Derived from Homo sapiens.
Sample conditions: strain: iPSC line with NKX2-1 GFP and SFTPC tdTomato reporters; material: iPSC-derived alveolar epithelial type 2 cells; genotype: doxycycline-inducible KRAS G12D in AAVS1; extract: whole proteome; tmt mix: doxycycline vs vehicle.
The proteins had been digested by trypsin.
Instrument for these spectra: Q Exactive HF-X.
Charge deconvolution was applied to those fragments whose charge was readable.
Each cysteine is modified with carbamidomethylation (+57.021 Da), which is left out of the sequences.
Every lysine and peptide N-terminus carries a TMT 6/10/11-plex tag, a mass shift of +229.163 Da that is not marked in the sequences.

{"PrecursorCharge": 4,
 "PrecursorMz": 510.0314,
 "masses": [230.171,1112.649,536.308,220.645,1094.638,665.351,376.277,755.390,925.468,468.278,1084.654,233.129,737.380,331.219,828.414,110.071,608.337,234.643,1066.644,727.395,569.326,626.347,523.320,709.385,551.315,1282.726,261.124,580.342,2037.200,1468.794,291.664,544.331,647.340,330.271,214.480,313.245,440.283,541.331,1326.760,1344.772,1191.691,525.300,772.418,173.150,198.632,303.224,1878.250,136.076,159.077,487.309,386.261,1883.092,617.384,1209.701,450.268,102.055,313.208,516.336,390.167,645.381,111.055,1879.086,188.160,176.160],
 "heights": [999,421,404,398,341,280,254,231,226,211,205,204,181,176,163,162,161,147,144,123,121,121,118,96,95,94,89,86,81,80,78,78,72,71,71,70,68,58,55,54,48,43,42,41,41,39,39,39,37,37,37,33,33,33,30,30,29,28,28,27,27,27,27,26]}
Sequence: THTGEKPYECK (prob. 0.99)
Chemical formula: C81[13C]12H148N19[15N]3O26S
Theoretical neutral mass: 2036.0969 Da
Precursor error: -0.2 ppm
Cleavages seen: 10 of 10
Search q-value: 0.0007
Annotation:
| m/z | ion |
|---|---|
| 102.055 | immonium E |
| 110.071 | immonium H |
| 136.076 | immonium Y |
| 159.077 | internal-TG |
| 230.171 | whole tag |
| 233.129 | internal-PY-CO |
| 234.643 | b_2^2 |
| 261.124 | internal-PY |
| 303.224 | a_1 |
| 331.219 | b_1 |
| 376.277 | y_1 |
| 390.167 | internal-PYE |
| 440.283 | a_2 |
| 450.268 | b_2-H2O |
| 468.278 | b_2 |
| 487.309 | internal-EK |
| 536.308 | y_2 |
| 541.331 | a_3 |
| 544.331 | internal-GEK |
| 551.315 | b_3-H2O |
| 569.326 | b_3 |
| 608.337 | b_4-H2O |
| 626.347 | b_4 |
| 645.381 | internal-TGEK |
| 647.340 | y_3-H2O |
| 665.351 | y_3 |
| 727.395 | a_5 |
| 737.380 | b_5-H2O |
| 755.390 | b_5 |
| 828.414 | y_4 |
| 925.468 | y_5 |
| 1084.654 | a_6 |
| 1094.638 | b_6-H2O |
| 1112.649 | b_6 |
| 1191.691 | b_7-H2O |
| 1209.701 | b_7 |
| 1282.726 | y_6 |
| 1468.794 | y_8 |